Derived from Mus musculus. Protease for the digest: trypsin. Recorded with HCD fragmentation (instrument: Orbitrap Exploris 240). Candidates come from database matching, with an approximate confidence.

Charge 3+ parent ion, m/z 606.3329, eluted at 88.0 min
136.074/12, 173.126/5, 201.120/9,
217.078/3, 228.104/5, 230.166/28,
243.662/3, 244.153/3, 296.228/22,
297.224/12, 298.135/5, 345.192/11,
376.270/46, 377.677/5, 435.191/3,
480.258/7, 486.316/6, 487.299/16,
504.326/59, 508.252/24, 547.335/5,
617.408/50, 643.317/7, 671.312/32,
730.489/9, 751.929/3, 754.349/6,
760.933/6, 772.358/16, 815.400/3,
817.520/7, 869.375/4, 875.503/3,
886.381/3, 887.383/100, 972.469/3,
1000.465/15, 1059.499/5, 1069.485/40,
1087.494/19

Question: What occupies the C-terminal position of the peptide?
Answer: Lysine (K)

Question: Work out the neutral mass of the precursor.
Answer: 1815.977 Da = 3 × (m/z − 1.00728).

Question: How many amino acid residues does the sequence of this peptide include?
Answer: Residues: 11.

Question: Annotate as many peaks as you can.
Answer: 376.270 = y1 +K(tmt), 504.326 = y2 +Q, 617.408 = y3 +L, 730.489 = y4 +I, 817.520 = y5 +S, 345.192 = b1 +(tmt)-D, 508.252 = b2 +Y, 671.312 = b3 +Y, 772.358 = b4 +T, 887.383 = b5 +D, 1000.465 = b6 +L, 1087.494 = b7 +S, 486.316 = y2-H2O, 487.299 = y2-NH3, 244.153 = y2-NH3(2+), 754.349 = b4-H2O, 869.375 = b5-H2O, 1069.485 = b7-H2O, 480.258 = a2, 643.317 = a3, 972.469 = a6, 1059.499 = a7, 173.126 = internal-LS-CO, 201.120 = internal-LS, 217.078 = internal-TD, 136.074 = immonium Y, 230.166 = whole tag

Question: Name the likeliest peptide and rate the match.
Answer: (tmt)-DYYTDLSILQK(tmt)
Assignment confidence: near certain
Could also be: n/a

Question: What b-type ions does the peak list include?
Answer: b1, b2, b3, b4, b5, b6 and b7.

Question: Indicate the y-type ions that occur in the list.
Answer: y1, y2, y3, y4 and y5.